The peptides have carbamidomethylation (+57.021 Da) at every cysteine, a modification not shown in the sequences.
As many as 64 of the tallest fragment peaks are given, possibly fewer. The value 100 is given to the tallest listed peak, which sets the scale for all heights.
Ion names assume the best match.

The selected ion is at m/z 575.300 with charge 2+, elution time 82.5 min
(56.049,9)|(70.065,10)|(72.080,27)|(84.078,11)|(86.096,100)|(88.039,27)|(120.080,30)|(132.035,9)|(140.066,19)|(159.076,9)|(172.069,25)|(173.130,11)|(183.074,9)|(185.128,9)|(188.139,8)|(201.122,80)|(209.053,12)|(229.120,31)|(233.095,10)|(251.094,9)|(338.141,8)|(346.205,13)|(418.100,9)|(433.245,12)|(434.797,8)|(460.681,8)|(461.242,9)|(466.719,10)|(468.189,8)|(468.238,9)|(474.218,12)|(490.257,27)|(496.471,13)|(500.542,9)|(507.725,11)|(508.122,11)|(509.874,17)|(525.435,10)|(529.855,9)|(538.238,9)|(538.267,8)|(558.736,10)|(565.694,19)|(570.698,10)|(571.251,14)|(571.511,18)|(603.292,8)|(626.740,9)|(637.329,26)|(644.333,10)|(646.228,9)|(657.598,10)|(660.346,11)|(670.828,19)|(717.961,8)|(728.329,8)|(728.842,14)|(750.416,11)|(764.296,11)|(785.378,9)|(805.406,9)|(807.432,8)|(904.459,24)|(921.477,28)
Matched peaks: y4 (490.257) | y5 (637.329) | y6 (750.416) | y7 (807.432) | y8 (921.477) | y8(2+) (461.242) | b2 (229.120) | b6 (660.346) | y8-NH3 (904.459) | a1 (88.039) | a2 (201.122) | NG internal (172.069) | imm. L/I (86.096) | imm. F (120.080)
Putative peptide: DINGLFDSLR
Match confidence: confident
Next best: nothing close
Molecular formula: C50H80N14O17
Calculated monoisotopic mass: 1148.5826 Da
Bond coverage: 5 of 9
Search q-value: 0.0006
Protein match: FAD-dependent oxidoreductase (crtI, I3R2P9)
Residues: 101-110
Taxon: Haloferax mediterranei
Measured neutral mass: 1148.585 Da
Order taken from the database: D1-I2, D7-R10

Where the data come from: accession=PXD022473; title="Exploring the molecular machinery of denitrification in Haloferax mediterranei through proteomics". In terms of species, the sample is from Haloferax mediterranei ATCC 33500. Recorded for this sample: strain: R-4 (ATCC 33500); material: membrane fraction (detergent micelles); genotype: wild type; treatment: anaerobic with 50 mM nitrate (denitrifying); time: 6 days anaerobic incubation; medium: 20% salt water with 0.5% yeast extract; extract: Triton X-100 solubilised membrane proteins; method: reversed-phase peptide LC, positive ESI QTOF, Auto MS/MS. Digest: trypsin. Fragmentation by CID.